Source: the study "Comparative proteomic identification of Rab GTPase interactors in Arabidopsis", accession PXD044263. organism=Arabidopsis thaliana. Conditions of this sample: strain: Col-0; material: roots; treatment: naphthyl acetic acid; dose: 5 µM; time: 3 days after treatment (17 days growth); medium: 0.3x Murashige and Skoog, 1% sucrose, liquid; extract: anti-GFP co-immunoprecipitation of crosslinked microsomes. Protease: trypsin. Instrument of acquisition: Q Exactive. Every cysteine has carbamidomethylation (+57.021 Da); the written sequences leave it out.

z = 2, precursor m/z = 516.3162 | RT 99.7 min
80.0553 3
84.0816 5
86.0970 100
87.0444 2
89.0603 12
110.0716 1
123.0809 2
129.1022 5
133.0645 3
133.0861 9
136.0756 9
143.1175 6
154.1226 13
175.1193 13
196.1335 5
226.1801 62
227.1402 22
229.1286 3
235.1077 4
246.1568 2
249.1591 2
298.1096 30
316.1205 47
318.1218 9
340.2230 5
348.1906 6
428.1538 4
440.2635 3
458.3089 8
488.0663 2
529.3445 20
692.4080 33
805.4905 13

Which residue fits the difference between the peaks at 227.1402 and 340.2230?
gap=113.0828; residue=leucine or isoleucine (L/I); residue mass=113.0841

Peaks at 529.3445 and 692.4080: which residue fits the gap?
The peaks are 163.0635 apart, matching tyrosine (Y) with residue mass 163.0633.

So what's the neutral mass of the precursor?
By the relation M = (m/z − 1.00728) × 2, M is 1030.618 Da.

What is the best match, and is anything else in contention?
(ac)-AILYALVAR
Conf.: confident, 99%
Not ruled out: n/a

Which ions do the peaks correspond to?
imm L/I 86.0970 | imm Y 136.0756 | y1 175.1193 | b2 227.1402 | y2-NH3 229.1286 | int. YA 235.1077 | y2 246.1568 | b3 340.2230 | int. LYA 348.1906 | y4 458.3089 | y5 529.3445 | y6 692.4080 | y7 805.4905

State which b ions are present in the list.
b2 and b3.

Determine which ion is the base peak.
m/z 86.0970: imm L/I, the immonium ion of leucine or isoleucine.